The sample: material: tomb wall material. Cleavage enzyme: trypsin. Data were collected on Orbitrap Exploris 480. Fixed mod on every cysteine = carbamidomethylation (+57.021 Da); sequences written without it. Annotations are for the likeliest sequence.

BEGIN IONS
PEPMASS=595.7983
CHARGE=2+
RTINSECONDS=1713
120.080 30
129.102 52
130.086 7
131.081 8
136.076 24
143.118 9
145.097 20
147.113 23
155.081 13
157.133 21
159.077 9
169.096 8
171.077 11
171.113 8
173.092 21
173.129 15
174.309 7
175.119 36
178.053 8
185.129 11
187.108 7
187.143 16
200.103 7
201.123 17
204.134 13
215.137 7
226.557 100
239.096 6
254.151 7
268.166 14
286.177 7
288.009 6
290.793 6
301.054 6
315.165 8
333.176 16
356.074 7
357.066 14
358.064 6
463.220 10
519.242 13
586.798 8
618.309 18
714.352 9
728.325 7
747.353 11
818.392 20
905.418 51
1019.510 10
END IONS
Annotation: 129.102 [y1-H2O], 130.086 [y1-NH3], 145.097 [a2], 147.113 [y1], 155.081 [b2-H2O], 173.092 [b2], 187.108 [y2-NH3], 204.134 [y2], 268.166 [b3-H2O], 286.177 [b3], 315.165 [y3-H2O], 333.176 [y3], 519.242 [y5], 586.798 [precursor-H2O²⁺], 618.309 [y6], 747.353 [y7], 818.392 [y8], 905.418 [y9]
ID: ATLSAEVADEGK
Confidence: confident
Molecular formula: C49H83N13O21; Precursor mass error: -0.5 ppm; Matched intensity: 42%; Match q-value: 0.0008; Observed mass: 1189.582 Da